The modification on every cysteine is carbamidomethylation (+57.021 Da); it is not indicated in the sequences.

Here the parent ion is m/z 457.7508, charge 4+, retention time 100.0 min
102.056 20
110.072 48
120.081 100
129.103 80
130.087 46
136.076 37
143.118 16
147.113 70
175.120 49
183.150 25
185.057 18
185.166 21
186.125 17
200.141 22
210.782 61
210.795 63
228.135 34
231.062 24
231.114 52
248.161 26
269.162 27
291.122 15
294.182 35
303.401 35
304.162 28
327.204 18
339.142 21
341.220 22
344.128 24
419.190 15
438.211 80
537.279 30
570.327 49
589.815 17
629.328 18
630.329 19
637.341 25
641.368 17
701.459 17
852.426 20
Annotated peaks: 147.113: y1+, 248.161: y2+, 852.426: y7+, 589.815: y10++, 339.142: b3+, 438.211: b4+, 537.279: b5+, 129.103: y1-H2O+, 130.087: y1-NH3+, 327.204: internal VIN, 341.220: internal INL, 102.056: E immonium, 110.072: H immonium, 120.081: F immonium
Peptide: HSNVVINLVGRDFETK
How sure: good, 90%
PTMs: none | Formula: C80H130N24O25 | Theoretical neutral mass: 1826.9639 Da | Share of listed intensity explained: 44% | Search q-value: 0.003 | Neutral mass: 1826.974 Da

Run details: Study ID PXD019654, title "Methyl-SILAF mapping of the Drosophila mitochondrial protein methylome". Sample source (organism): Drosophila melanogaster. Proteolysis: trypsin. Fragmentation type: HCD.